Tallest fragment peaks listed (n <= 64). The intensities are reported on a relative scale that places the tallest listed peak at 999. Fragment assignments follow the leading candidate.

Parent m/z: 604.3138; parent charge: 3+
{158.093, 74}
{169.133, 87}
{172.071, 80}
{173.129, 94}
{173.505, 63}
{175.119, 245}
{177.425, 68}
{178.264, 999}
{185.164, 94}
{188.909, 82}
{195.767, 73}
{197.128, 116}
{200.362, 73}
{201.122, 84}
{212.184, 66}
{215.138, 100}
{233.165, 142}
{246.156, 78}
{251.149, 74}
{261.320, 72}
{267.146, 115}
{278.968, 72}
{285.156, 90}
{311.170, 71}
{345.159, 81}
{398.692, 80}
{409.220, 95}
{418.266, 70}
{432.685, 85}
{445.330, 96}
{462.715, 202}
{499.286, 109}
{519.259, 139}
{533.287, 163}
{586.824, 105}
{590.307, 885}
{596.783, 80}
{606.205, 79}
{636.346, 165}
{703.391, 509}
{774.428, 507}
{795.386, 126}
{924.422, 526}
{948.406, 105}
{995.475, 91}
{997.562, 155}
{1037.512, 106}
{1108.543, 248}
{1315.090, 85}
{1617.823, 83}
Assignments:
ion	m/z
y1 +R	175.12
y2 +A	246.16
y4 +C(pam)L	533.29
y4++	267.15
y5 +G	590.31
y6 +L	703.39
y7 +A	774.43
b7	795.39
b8 +E	924.42
b8++	462.72
b9 +L	1037.51
b9++	519.26
b10 +A	1108.54
y1-NH3	158.09
internal LGC(pam)	345.16
Peptide call: LMVHEGQELALGC(pam)LAR
Confidence: medium, 75%
Alternatives: another sequence or form (very low, 25%)
Measured neutral mass: 1809.920 Da

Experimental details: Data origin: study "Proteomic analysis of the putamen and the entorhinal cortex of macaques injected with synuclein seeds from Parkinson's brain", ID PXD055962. Sample details: organism: Papio (baboon). The protease here was trypsin. Instrument used: Orbitrap Fusion Lumos. Fragmentation used: HCD.